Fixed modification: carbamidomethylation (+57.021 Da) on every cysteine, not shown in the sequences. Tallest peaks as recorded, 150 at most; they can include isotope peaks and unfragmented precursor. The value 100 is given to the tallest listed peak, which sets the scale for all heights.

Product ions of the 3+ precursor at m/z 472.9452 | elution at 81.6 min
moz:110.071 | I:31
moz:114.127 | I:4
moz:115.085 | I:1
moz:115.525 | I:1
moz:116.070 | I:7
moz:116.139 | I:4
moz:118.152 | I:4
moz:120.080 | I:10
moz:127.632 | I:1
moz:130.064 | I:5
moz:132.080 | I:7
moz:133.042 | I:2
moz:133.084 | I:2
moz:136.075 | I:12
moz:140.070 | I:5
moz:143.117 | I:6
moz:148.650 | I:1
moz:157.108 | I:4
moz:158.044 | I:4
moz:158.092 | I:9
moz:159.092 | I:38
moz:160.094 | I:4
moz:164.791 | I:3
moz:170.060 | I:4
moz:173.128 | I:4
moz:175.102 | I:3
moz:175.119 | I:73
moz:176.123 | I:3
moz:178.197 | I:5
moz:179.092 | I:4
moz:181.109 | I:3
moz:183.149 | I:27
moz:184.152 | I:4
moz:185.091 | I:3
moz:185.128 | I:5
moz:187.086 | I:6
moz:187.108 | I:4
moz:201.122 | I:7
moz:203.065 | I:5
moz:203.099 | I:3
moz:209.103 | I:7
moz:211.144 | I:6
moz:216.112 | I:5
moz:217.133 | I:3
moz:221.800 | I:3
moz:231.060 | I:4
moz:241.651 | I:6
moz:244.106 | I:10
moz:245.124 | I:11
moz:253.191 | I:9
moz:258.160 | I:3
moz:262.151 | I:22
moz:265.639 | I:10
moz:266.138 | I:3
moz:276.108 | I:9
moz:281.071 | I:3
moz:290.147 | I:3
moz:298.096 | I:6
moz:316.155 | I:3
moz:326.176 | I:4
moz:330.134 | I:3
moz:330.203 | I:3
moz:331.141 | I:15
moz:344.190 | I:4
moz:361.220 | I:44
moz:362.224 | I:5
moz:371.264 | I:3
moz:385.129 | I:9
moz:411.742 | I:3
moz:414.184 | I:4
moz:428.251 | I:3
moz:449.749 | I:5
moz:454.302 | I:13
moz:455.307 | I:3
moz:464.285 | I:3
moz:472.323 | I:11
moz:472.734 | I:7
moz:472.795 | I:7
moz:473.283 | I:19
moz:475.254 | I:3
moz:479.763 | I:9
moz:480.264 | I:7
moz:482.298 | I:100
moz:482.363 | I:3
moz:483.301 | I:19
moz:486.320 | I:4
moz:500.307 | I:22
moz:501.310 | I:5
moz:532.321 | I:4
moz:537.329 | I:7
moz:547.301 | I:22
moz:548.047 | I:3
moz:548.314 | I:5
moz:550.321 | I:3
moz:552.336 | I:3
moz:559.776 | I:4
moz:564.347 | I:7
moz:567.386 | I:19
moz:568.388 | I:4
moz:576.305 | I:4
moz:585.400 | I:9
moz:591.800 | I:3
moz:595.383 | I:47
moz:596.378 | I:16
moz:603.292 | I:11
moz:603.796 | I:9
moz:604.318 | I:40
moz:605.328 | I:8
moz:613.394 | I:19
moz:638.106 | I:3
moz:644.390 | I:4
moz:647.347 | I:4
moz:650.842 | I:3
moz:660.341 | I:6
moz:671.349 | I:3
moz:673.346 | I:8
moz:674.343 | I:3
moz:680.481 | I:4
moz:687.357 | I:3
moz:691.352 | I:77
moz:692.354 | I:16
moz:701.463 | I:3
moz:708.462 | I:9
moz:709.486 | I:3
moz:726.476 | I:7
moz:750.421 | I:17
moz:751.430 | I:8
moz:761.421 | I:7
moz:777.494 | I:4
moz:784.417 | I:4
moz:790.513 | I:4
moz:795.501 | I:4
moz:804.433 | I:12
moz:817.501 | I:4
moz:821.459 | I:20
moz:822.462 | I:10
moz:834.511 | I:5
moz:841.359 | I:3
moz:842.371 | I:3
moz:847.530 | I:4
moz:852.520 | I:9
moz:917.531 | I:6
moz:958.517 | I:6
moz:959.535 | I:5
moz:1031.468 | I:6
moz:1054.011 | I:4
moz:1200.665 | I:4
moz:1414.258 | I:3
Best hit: ETLK(me2)LISGWVSR, good
Modified residues: dimethylation on K4
Calculated mass: 1415.8136 Da
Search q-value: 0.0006
Neutral mass: 1415.814 Da
Matched peaks:
157.108  y1-H2O
158.092  y1-NH3
159.092  immonium W
160.094  immonium W iso1
173.128  int IS-CO
175.119  y1
176.123  y1 iso1
187.108  int VS
201.122  int IS
203.099  a2
216.112  int GW-CO
241.651  b4-H2O^2
244.106  int GW
245.124  y2-NH3
262.151  y2
265.639  y4-NH3^2
266.138  y4-NH3^2 iso1
326.176  b3-H2O
331.141  int SGW
344.190  y3-NH3
361.220  y3
362.224  y3 iso1
371.264  int TLK(me2)
482.298  b4-H2O
483.301  b4-H2O iso1
500.307  b4
501.310  b4 iso1
537.329  y9^2
547.301  y4
585.400  a5
595.383  b5-H2O
604.318  y5
613.394  b5
644.390  y11^2
673.346  y6-H2O
674.343  y6-H2O iso1
691.352  y6
692.354  y6 iso1
708.462  b6-H2O
726.476  b6
795.501  b7-H2O
804.433  y7
852.520  b8-H2O
917.531  y8

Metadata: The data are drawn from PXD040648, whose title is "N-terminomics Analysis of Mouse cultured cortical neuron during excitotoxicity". The sample derives from Mus musculus. Sample conditions: strain: C57BL/6; material: primary cortical neurons (embryonic, 7 days in vitro); medium: neurobasal medium with B27; extract: N-terminal peptide enrichment (TAILS); fraction: fraction 2. Protease: trypsin. Instrument = LTQ Orbitrap; fragmentation = HCD.